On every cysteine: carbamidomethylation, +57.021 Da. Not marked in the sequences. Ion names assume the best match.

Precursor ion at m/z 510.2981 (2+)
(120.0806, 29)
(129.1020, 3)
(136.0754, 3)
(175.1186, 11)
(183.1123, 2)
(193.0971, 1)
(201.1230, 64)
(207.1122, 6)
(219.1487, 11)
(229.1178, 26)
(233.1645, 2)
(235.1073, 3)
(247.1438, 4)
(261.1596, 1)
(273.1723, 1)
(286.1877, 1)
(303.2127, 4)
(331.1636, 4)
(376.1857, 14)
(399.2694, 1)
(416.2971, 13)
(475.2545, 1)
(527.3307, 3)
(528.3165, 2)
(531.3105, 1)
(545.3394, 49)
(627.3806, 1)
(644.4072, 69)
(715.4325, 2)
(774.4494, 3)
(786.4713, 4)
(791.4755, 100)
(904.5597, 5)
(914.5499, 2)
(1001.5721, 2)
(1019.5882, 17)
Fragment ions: 175.1186 = y1 +R; 303.2127 = y2 +K; 416.2971 = y3 +L; 545.3394 = y4 +E; 273.1723 = y4++; 644.4072 = y5 +V; 791.4755 = y6 +F; 904.5597 = y7 +L; 229.1178 = b2 +DL; 376.1857 = b3 +F; 475.2545 = b4 +V; 286.1877 = y2-NH3; 399.2694 = y3-NH3; 527.3307 = y4-H2O; 528.3165 = y4-NH3; 627.3806 = y5-NH3; 774.4494 = y6-NH3; 201.1230 = a2; 1019.5882 = precursor; 219.1487 = internal-FV-CO; 233.1645 = internal-LF-CO; 247.1438 = internal-FV; 261.1596 = internal-LF; 120.0806 = immonium F
Peptide call: DLFVELKR
Assignment confidence: confident, 99%
Calculated mass: 1018.5811 Da | Cleavages seen: 7 of 7 | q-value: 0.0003 | Observed mass: 1018.582 Da | Stretches of unproven order: none

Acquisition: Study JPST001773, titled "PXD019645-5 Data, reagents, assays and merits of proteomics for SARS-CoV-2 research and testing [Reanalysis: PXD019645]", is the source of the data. Digest: trypsin. These spectra were measured on Orbitrap Fusion Lumos.